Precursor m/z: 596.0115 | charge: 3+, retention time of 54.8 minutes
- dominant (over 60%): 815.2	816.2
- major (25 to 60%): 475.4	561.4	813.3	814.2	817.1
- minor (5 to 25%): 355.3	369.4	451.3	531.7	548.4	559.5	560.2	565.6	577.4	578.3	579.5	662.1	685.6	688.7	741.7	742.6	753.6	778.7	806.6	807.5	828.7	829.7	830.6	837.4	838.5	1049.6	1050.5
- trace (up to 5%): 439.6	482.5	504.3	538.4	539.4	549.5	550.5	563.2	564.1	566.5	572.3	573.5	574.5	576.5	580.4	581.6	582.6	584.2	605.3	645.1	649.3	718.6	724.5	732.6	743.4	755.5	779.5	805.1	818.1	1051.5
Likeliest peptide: (tmtpro)-K(tmtpro)PDLFLC(cam)ER - secure, 99%
PTMs: a TMTpro tag on the N-terminus, a TMTpro tag on K1 and carbamidomethylation on C7
Molecular formula: C68[13C]14H134N16[15N]4O21S
Error: +1.3 ppm
Intensity explained: 24%
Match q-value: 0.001
Protein's organism: Homo sapiens
Observed mass: 1785.013 Da
Order not fixed by the main ion series: P2-D3, L4-F5, E8-R9
Assigned peaks:
475.4	b3^2
369.4	b1^2
806.6	b8^2 or a2
837.4	y6
741.7	b7^2
1049.6	y8
838.5	y6 isotope
1050.5	y8 isotope
662.1	b6^2
577.4	y4

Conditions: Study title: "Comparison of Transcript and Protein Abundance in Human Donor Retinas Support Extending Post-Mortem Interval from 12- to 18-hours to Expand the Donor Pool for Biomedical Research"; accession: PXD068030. In terms of species, the sample is from Homo sapiens. Conditions of this sample: material: retina (macular punch inferior to fovea); mixed in multiplex: post-mortem interval 12 h and 18 h, 7 donors; fraction: high pH fraction 31% acetonitrile. Digestion protease: trypsin. Setup: Orbitrap Eclipse, CID. Fragment masses are of low resolution, good to about 0.5 m/z.